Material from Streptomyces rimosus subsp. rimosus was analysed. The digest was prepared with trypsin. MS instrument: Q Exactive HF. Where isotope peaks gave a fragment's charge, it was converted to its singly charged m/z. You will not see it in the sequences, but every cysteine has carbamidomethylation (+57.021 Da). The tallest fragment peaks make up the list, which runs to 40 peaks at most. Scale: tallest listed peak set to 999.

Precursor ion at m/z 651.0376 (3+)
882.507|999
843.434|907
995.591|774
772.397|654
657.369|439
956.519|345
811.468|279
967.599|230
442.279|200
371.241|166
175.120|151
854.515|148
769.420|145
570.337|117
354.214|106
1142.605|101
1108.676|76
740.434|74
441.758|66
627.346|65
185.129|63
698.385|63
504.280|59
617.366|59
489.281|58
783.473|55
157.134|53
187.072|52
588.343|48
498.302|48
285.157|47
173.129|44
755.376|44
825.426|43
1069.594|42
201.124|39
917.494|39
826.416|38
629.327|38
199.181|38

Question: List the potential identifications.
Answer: LLRDELAALLADSQAPVR (confidence 99%)

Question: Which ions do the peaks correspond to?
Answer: [(157.134, "internal LA-CO"), (175.120, "y1"), (185.129, "internal LA"), (187.072, "internal AD"), (199.181, "a2"), (354.214, "y3-NH3"), (371.241, "y3"), (441.758, "b8++"), (442.279, "y4"), (498.302, "b4"), (570.337, "y5"), (627.346, "b5"), (657.369, "y6"), (740.434, "b6"), (755.376, "y7-NH3"), (772.397, "y7"), (783.473, "a7"), (811.468, "b7"), (825.426, "y8-H2O"), (826.416, "y8-NH3"), (843.434, "y8"), (854.515, "a8"), (882.507, "b8"), (956.519, "y9"), (967.599, "a9"), (995.591, "b9"), (1069.594, "y10"), (1108.676, "b10")]

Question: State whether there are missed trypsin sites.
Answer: Yes: after R3 (1 in all).

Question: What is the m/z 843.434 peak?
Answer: m/z 843.434 corresponds to y8, i.e. the last 8 residues (ADSQAPVR), charge 1+.

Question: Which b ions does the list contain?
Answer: b4, b5, b6, b7, b8, b9 and b10.